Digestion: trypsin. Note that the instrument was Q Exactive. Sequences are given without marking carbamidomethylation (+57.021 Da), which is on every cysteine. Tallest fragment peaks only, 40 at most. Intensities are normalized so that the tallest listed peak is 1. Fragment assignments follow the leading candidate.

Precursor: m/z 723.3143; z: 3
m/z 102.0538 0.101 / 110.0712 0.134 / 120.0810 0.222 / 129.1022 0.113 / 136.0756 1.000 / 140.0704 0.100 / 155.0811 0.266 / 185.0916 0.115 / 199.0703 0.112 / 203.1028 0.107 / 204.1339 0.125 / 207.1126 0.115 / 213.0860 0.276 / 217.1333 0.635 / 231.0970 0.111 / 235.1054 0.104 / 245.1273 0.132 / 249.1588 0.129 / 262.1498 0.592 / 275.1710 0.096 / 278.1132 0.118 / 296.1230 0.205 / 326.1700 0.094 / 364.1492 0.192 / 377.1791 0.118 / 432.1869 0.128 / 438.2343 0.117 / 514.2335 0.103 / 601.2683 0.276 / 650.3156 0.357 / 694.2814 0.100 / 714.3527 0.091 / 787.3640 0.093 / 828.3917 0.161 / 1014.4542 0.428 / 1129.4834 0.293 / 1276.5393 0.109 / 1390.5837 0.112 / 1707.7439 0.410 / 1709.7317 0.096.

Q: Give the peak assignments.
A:
a1	102.0538
immonium H	110.0712
immonium F	120.0810
immonium Y	136.0756
PG internal	155.0811
SP internal	185.0916
b2-H2O	199.0703
y2-NH3	245.1273
y2	262.1498
YN internal	278.1132
b3-H2O	296.1230
y3	377.1791
PGYN internal	432.1869
y4	514.2335
y5	601.2683
PGYNFD internal	694.2814
y6	714.3527
y7	828.3917
y9	1014.4542
y10	1129.4834
y11	1276.5393
y12	1390.5837
y15	1707.7439

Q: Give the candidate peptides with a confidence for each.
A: ESPFPGYNFDGENLSHDSR, 0.99
Apparently also in the isolation window: ETIYAEYIFNHHPDYAGK, 3+, precursor 723.34. Ions: y2 204.1339, b2 231.0970, y3 275.1710, y4 438.2343, y6 650.3156, y7 787.3640